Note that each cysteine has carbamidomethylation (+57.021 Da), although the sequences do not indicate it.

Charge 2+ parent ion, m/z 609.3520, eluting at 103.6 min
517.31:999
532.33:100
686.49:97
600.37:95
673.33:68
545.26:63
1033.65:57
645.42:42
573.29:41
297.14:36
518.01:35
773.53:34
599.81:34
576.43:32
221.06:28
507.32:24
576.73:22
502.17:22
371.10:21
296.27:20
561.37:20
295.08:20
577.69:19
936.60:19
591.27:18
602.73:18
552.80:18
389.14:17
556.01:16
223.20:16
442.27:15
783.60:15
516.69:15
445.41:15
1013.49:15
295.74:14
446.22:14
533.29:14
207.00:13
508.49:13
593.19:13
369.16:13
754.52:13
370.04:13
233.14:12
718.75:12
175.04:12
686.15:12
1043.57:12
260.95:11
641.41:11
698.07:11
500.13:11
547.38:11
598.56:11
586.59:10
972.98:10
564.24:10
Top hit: LAPYQIPFLR
Confidence: almost certain
Formula: C60H92N14O13; Matched intensity: 61%; Protein: Uncharacterized protein (AB1Y20_015399, A0AB34JY92); Protein positions: 247-256; Species: Prymnesium parvum; Precursor neutral mass: 1216.689 Da; Order not fixed by the main ion series: L1-A2, P3-Y4, P7-R10
Fragment assignments:
y(8) 2+ 517.31
y(4) 532.33
y(4) isotope 533.29
b(5) 573.29
precursor-H2O 2+ 600.37
y(5) 645.42
b(6) 686.49
y(6) 773.53
y(8) 1033.65

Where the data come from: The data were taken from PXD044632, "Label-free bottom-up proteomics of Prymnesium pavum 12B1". Taxonomy: Prymnesium parvum. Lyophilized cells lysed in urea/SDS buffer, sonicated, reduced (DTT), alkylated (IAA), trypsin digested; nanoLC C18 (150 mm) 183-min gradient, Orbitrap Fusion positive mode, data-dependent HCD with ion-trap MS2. Conditions of this sample: strain: 12B1; material: lyophilized cell pellet; extract: tryptic peptides (urea/SDS lysate). The digest was prepared with trypsin. Recorded with CID fragmentation (instrument: Orbitrap Fusion). Low-resolution MS/MS; allow 0.5 m/z on fragment masses.